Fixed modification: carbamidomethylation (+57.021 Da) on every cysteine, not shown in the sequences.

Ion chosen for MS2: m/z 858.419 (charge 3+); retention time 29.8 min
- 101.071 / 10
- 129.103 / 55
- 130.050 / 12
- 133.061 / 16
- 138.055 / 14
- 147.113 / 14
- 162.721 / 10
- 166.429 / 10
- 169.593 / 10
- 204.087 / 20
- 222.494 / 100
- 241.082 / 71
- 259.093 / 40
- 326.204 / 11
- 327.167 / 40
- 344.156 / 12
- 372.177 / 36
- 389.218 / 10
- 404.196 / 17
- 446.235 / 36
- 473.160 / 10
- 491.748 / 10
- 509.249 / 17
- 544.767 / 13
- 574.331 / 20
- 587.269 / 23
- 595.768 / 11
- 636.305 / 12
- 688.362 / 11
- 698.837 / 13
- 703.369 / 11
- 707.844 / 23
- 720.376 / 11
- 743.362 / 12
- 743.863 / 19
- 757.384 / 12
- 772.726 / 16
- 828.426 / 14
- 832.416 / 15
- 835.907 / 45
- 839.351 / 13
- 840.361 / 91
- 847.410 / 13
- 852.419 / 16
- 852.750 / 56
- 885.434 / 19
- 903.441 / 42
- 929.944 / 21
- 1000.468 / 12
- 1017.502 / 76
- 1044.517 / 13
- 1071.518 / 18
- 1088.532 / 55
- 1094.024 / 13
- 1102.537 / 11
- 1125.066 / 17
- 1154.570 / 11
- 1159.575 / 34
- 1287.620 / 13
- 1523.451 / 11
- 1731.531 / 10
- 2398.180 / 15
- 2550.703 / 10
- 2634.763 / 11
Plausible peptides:
1. [+42.0106]-SELNTKTSPATNQAAGQEEKGKAGN (99%)
Chemical formula: C104H173N33O43
Matched intensity: 58%
Backbone bonds with an ion: 18 of 24
Source protein: Purkinje cell protein 4-like protein 1 (PCP4L1, A6NKN8)
Explained peaks: 133.061 y1+, 389.218 y4+, 446.235 y5+, 574.331 y6+, 703.369 y7+, 832.416 y8+, 1017.502 y10+, 509.249 y10++, 1088.532 y11+, 544.767 y11++, 1159.575 y12+, 1287.620 y13+, 835.907 y17++, 929.944 y19++, 1044.517 y21++, 130.050 b1+, 259.093 b2+, 372.177 b3+, 587.269 b5+, 903.441 b8+, 1071.518 b10+, 707.844 b13++, 743.362 b14++, 1000.468 b19++, 241.082 b2-H2O+, 885.434 b8-H2O+, 491.748 b9-H2O++, 1154.570 b11-H2O+, 698.837 b13-H2O++, 852.419 prec-H2O+++, 852.750 prec-NH3+++, 344.156 int TNQ, 101.071 imm(Q), 743.863 b14++ iso1

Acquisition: Taxon: Homo sapiens. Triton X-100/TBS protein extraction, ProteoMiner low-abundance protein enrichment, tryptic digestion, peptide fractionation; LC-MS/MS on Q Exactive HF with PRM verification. Experimental condition: material: bladder tissue; method: LC-MS/MS, Q Exactive HF. Acquired with HCD fragmentation.